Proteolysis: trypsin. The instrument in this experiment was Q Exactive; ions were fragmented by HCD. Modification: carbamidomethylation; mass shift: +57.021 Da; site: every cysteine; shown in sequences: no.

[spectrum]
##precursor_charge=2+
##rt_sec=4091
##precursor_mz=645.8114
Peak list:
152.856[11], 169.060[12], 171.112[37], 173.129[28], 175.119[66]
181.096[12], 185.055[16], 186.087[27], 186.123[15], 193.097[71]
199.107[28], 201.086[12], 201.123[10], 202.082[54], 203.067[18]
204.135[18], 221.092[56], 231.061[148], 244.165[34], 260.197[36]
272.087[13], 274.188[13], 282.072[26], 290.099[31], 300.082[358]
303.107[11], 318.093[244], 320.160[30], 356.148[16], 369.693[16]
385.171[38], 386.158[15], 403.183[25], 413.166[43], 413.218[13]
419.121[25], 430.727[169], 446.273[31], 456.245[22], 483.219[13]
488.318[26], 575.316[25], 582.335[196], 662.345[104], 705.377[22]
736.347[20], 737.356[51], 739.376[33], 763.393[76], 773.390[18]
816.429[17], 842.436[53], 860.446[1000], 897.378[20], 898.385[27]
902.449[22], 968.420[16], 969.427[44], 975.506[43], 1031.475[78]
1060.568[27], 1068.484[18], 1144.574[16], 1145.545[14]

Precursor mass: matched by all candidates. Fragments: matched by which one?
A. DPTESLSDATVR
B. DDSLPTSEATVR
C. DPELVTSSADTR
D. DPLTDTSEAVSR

Choice B (DDSLPTSEATVR). Count of matched b and y ions: 3 for A, 11 for B, 2 for C and 1 for D.

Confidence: 99%
Interpreted peaks: 860.45 [y8]; 300.08 [b3-H2O]; 318.09 [b3]; 430.73 [y8++]; 231.06 [b2]; 662.35 [y6]; 763.39 [y7]; 175.12 [y1]; 842.44 [y8-H2O]; 413.17 [b4-H2O]; 171.11 [int PT-CO]; 290.10 [a3]; 446.27 [y4]; 173.13 [int SL-CO]; 199.11 [int PT]; 898.39 [b9-H2O]; 1060.57 [y10]; 575.32 [y5]; 203.07 [a2]; 274.19 [y2]; 181.10 [int PT-H2O]; 201.09 [int EA]; 201.12 [int SL]